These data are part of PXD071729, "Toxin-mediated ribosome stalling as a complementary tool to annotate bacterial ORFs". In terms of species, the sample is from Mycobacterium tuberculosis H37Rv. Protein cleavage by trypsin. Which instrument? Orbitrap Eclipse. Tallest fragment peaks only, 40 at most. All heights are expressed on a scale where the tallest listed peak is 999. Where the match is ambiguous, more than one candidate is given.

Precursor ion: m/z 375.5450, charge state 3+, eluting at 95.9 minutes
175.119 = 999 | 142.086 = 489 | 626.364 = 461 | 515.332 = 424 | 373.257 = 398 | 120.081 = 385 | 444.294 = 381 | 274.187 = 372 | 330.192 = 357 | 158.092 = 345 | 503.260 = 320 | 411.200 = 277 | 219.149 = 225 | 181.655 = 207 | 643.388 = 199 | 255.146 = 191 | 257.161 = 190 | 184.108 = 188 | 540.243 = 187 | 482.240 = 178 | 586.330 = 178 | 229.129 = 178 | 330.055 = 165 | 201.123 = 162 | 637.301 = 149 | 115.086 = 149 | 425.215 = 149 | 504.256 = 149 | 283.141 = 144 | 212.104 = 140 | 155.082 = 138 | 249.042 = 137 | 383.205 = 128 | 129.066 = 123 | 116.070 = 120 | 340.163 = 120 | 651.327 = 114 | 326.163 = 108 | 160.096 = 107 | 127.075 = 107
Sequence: GAAGT(-h2o)AAQAAVVR
Probability: 80%
Fragment annotation: 129.07 is b2 | 155.08 is int(T(-h2o)A) | 158.09 is y1-NH3 | 175.12 is y1 | 212.10 is int(AGT(-h2o)) | 257.16 is y2-NH3 | 274.19 is y2 | 283.14 is int(AAGT(-h2o)) | 340.16 is b5 | 373.26 is y3 | 383.21 is a6 | 411.20 is b6 | 444.29 is y4 | 482.24 is b7 | 515.33 is y5 | 626.36 is y6-NH3 | 643.39 is y6